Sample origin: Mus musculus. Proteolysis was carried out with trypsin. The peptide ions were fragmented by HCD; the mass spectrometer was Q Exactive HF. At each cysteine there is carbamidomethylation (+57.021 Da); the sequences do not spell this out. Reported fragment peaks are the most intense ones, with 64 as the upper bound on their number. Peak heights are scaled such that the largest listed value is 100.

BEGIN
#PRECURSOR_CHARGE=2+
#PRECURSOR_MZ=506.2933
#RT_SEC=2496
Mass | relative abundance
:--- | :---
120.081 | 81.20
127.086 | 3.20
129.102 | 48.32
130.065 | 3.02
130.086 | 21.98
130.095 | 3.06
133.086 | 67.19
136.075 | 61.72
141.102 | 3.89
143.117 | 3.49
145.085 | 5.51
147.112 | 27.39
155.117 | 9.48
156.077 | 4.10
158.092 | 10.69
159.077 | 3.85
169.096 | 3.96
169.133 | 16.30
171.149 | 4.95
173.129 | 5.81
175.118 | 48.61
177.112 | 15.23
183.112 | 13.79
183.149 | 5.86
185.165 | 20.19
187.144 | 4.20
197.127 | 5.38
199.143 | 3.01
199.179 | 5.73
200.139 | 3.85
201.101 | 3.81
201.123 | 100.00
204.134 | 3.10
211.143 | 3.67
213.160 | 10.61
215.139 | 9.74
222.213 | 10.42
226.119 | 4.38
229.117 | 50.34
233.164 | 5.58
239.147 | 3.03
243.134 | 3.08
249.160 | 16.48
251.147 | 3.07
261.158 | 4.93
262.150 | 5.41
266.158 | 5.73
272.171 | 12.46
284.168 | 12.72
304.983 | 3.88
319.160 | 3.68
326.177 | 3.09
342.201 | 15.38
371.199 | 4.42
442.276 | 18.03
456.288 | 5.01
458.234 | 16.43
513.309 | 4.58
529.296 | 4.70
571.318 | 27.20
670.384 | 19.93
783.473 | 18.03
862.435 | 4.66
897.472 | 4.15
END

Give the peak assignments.
201.123  a(2)
229.117  b(2)
129.102  y(1)-H2O
147.112  y(1)
571.318  y(5)
130.086  y(1)-NH3
670.384  y(6)
783.473  y(7)
458.234  y(4)
342.201  b(3)
284.168  y(2)
266.158  y(2)-H2O
371.199  y(3)

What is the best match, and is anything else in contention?
DILVLSSHK, very high

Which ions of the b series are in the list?
b2 and b3.